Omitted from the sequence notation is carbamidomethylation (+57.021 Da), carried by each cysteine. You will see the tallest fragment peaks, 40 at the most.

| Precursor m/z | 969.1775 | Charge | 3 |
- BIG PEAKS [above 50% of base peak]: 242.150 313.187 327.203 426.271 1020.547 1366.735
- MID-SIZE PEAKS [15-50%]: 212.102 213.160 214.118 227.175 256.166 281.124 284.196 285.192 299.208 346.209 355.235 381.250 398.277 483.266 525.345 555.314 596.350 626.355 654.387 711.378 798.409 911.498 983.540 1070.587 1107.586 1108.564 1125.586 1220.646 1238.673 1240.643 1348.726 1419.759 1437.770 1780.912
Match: VAAALVEAAN[Deamidated]NVDDLAGALSKLSDLHAQK
Estimated probability: 40%
Other possibilities: VAAALVEAANN[Deamidated]VDDLAGALSKLSDLHAQK (35%)
Precursor neutral mass: 2904.511 Da
Explained peaks, taking the likeliest candidate: {"y3": 346.209, "y4": 483.266, "y5": 596.350, "y6": 711.378, "y7": 798.409, "y24^2": 1240.643, "b3": 242.150, "b4": 313.187, "b5": 426.271, "b6": 525.345, "b7": 654.387, "a4": 285.192, "a5": 398.277, "internal-AAA": 214.118, "internal-AAL": 256.166, "internal-ALV": 284.196, "internal-AAAL": 327.203, "internal-AALV": 355.235}

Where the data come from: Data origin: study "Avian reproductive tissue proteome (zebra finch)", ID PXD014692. The biological material was derived from Taeniopygia guttata. Experimental condition: run type: fraction series; extract: RIPA buffer protein extract, SDS-PAGE in-gel tryptic digest. Digested with trypsin. Precursors were fragmented using HCD; instrument: Q Exactive.